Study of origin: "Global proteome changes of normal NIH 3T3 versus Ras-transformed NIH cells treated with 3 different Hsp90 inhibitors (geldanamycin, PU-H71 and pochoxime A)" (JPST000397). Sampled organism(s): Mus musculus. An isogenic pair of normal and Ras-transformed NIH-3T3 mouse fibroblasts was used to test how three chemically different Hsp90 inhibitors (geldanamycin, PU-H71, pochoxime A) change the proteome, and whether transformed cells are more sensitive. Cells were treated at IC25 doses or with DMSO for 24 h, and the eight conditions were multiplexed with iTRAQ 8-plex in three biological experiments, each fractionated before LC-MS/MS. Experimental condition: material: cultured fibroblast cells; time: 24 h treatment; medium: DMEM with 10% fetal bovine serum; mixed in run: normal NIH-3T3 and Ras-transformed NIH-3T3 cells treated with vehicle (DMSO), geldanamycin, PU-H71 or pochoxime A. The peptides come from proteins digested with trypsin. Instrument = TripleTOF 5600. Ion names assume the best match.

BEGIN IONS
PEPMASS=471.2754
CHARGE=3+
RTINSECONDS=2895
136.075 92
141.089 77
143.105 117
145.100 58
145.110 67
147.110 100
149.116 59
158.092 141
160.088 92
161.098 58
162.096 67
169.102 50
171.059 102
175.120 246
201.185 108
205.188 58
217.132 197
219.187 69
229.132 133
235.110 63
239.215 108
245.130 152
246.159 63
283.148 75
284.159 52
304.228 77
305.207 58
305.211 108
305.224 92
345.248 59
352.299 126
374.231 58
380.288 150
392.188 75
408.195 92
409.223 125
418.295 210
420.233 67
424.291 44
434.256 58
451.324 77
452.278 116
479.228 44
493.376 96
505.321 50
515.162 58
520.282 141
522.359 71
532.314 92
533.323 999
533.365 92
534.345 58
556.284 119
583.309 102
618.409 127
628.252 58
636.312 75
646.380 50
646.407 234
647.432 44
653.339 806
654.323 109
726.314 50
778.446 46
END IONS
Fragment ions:
Y immonium: 136.075
y1-NH3: 158.092
y1: 175.120
int(PF-CO): 217.132
y2-NH3: 229.132
int(PF): 245.130
y2: 246.159
tag ion: 305.211
y3-NH3: 392.188
y3: 409.223
b1: 418.295
int(PFYA): 479.228
a2: 505.321
b2: 533.323
y4: 556.284
a3: 618.409
y5-NH3: 636.312
b3: 646.407
y5: 653.339
Peptide: [iTRAQ8plex]-LDLLPFYAR
Conf.: 99%
Modified residues: an iTRAQ 8-plex tag on the N-terminus | Formula: C61[13C]7H106N15[15N]O16 | Calculated monoisotopic mass: 1410.8178 Da | Matched intensity: 53% | Bonds covered: 8 of 8 | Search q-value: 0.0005 | Taxon: Mus musculus | Measured neutral mass: 1410.804 Da | Order not fixed by the main ion series: none